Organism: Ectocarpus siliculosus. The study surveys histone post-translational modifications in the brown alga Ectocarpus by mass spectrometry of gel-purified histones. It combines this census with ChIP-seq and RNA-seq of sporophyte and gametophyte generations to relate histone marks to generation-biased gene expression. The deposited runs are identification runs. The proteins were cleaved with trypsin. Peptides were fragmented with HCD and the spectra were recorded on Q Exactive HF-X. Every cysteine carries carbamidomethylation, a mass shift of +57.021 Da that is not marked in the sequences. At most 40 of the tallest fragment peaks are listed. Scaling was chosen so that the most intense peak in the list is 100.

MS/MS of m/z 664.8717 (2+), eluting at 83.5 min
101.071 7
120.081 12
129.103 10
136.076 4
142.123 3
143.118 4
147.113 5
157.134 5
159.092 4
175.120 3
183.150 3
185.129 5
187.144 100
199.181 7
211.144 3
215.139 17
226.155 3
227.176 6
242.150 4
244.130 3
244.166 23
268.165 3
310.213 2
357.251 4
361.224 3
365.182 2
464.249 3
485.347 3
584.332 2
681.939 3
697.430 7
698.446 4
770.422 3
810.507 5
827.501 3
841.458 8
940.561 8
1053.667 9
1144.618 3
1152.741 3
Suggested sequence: LAGFVAYVIGYR
Certainty: 0.90
Calculated mass: 1327.7289 Da; Precursor mass error: -0.0 ppm; Explained intensity: 15%; Cleavages seen: 5 of 11; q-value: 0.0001; Organism: Ectocarpus siliculosus; Observed mass: 1327.729 Da; Residues whose order the peaks leave open: L1-A2, F4-V5, Y7-Y11
Matched peaks: 120.081: Imm-F; 136.076: Imm-Y; 157.134: a2; 175.120: y1; 185.129: b2; 242.150: b3; 770.422: y6; 841.458: y7; 1144.618: y10
Probably mixed in: TISGVNGPLVILENVKLPK, 3+, precursor 664.40. Ions: 147.113: y1; 215.139: b2; 244.166: y2; 357.251: y3; 485.347: y4; 827.501: y7; 1053.667: y9; 1152.741: y10